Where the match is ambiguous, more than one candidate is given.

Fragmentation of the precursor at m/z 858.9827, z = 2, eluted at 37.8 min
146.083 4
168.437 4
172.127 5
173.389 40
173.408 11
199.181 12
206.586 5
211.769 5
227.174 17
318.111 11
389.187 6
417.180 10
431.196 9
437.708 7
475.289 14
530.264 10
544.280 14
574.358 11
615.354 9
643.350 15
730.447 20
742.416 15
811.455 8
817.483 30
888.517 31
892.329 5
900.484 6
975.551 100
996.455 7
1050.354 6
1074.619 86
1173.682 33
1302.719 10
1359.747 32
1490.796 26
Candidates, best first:
- LIMGEVVSASGVVTQVK: 99%
Mods: none
Chemical formula: C75H133N19O24S
Calculated monoisotopic mass: 1715.9492 Da
Mass error: +1.0 ppm
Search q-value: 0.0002
Species: Ferrimicrobium acidiphilum
Observed mass: 1715.951 Da
Order not shown by the fragments: G11-V12, T14-K17
Peaks accounted for:
146.083 4 ?
168.437 4 ?
172.127 5 ?
173.389 40 ?
173.408 11 ?
199.181 12 a(2)
206.586 5 ?
211.769 5 ?
227.174 17 b(2)
318.111 11 MGE internal
389.187 6 ?
417.180 10 MGEV internal
431.196 9 IMGE internal
437.708 7 ?
475.289 14 y(4)
530.264 10 ?
544.280 14 b(5)
574.358 11 y(5)
615.354 9 a(6)
643.350 15 b(6)
730.447 20 y(7)
742.416 15 b(7)
811.455 8 ?
817.483 30 y(8)
888.517 31 y(9)
892.329 5 ?
900.484 6 b(9)
975.551 100 y(10)
996.455 7 ?
1050.354 6 ?
1074.619 86 y(11)
1173.682 33 y(12)
1302.719 10 y(13)
1359.747 32 y(14)
1490.796 26 y(15)

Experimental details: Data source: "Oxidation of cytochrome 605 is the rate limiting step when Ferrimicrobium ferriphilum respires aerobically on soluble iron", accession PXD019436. This one is from Ferrimicrobium acidiphilum DSM 19497. Recorded for this sample: run type: fraction series; strain: DSM 19497; material: cells; fraction: basic reverse phase fraction 03. Digest: trypsin. Fragmentation by HCD; spectra measured on Orbitrap Fusion.